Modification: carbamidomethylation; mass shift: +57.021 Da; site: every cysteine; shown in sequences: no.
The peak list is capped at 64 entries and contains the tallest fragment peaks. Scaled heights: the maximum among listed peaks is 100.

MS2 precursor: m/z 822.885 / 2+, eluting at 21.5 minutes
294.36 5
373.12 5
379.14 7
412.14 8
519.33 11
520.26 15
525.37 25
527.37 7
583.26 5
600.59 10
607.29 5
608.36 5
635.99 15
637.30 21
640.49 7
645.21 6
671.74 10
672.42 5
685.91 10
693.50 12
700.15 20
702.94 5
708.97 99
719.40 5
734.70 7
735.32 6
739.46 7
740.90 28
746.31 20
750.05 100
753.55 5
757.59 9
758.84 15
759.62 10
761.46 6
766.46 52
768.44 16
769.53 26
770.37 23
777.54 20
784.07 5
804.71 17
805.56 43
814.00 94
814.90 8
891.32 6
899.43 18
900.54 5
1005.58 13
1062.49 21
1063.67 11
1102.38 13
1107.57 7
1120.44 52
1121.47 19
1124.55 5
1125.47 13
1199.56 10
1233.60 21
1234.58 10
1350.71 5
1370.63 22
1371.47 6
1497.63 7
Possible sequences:
- IN[Deamidated]GCHYCVDIHKK, 0.98
Modifications: deamidation on N2 | Explained intensity: 60% | Backbone bonds with an ion: 11 of 12 | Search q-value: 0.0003 | Taxon: Staphylococcus aureus | Neutral mass: 1643.755 Da
Annotation: b12(2+) 750.05, y11(2+) 708.97, parent-H2O(2+) 814.00, y12(2+) 766.46, b9 1120.44, y4 525.37, b11 1370.63, y8 1062.49, b10 1233.60, b6 746.31, b9 isotope 1121.47, y7 899.43, b9-H2O 1102.38, b8 1005.58, y8 isotope 1063.67, y9(2+) 600.59, b11(2+) 685.91, b10 isotope 1234.58, y9 1199.56, y12-H2O(2+) 757.59, y3 412.14, y5 640.49, y6 739.46, b11 isotope 1371.47, y7 isotope 900.54, b5 583.26

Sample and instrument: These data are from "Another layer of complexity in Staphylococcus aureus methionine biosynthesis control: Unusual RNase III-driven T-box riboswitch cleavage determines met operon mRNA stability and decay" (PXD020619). The sample material stems from Staphylococcus aureus subsp. aureus str. Newman. Recorded for this sample: strain: Newman; material: cells; medium: chemically defined medium without methionine; treatment: methionine addition after methionine deprivation; dose: 10 mM methionine; time: 240 min after methionine addition; method: Orbitrap Elite, label-free. The enzyme used for digestion was trypsin. Fragmentation was done with CID. The fragment scans are low resolution (about ±0.5 m/z).